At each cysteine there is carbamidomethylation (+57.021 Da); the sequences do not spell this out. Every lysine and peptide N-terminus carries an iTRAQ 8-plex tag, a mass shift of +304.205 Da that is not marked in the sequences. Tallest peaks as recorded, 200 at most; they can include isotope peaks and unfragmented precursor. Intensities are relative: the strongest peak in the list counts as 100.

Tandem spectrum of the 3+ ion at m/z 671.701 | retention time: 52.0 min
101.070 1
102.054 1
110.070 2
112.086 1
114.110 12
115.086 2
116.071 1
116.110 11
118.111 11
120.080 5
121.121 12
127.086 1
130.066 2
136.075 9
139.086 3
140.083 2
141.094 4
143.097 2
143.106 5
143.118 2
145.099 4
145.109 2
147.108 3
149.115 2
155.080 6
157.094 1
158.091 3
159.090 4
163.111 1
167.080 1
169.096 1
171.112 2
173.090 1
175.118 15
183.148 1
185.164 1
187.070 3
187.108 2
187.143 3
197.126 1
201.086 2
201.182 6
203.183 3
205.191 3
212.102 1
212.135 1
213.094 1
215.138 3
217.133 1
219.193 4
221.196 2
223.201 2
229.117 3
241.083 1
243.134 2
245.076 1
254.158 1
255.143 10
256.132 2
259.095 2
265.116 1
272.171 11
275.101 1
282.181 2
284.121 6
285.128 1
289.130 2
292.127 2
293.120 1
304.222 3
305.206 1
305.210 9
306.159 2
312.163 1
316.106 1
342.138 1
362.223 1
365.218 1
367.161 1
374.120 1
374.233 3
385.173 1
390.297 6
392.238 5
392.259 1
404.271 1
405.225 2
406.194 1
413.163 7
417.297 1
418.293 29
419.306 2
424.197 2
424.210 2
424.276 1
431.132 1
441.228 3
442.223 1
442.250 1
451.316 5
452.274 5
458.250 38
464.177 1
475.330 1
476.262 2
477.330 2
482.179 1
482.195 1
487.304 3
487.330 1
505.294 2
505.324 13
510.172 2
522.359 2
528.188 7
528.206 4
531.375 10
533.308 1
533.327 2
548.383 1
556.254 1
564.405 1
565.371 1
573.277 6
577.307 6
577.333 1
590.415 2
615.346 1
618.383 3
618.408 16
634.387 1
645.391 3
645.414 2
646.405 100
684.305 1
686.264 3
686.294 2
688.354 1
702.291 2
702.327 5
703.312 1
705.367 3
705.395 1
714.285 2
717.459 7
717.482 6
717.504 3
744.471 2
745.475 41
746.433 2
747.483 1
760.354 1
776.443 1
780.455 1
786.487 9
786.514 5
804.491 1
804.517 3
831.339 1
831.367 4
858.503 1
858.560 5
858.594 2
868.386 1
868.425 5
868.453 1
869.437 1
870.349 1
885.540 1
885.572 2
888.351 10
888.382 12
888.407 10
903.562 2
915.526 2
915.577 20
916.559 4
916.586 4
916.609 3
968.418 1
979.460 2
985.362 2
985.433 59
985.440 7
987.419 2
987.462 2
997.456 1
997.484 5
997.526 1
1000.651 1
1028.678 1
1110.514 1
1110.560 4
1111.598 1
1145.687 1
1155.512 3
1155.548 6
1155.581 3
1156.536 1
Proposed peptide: ILDVIGLPGEEDWPR [very strong, 99%]
Elemental formula: C85[13C]7H145N22[15N]O27
Calculated monoisotopic mass: 2012.0885 Da
Matched intensity: 53%
Bond coverage: 14 of 14
Source protein: Protein kinase domain-containing protein (CDK6, A0ABI7WLJ4)
Peaks accounted for:
175.118	y_1
272.171	y_2
458.250	y_3
573.277	y_4
702.327	y_5
831.367	y_6
888.382	y_7
985.440	y_8
1155.548	y_10
418.293	b_1
531.375	b_2
646.405	b_3
745.475	b_4
858.560	b_5
915.577	b_6
1028.678	b_7
158.091	y_1-17
255.143	y_2-17
441.228	y_3-17
556.254	y_4-17
684.305	y_5-18
968.418	y_8-17
390.297	a_1
618.408	a_3
717.482	a_4
127.086	int(PG-28)
143.118	int(IG-28)
155.080	int(PG)
171.112	int(IG)
187.070	int(GE)
229.117	int(LD)
245.076	int(ED)
284.121	int(PGE)
374.120	int(EED)
413.163	int(PGEE)
528.206	int(EDWP)
102.054	immonium E
112.086	immonium R-17
159.090	immonium W
305.210	cleaved tag
114.110	reporter ion
116.110	reporter ion
118.111	reporter ion
121.121	reporter ion
916.586	b_6 M+1

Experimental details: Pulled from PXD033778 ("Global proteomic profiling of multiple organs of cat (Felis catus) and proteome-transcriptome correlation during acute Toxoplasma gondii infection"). Derived from Felis catus. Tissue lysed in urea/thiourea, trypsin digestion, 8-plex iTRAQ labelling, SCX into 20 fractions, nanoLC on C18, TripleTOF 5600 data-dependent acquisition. Experimental condition: time: 7 days post-infection. enzyme=trypsin. Acquisition was done on TripleTOF 5600.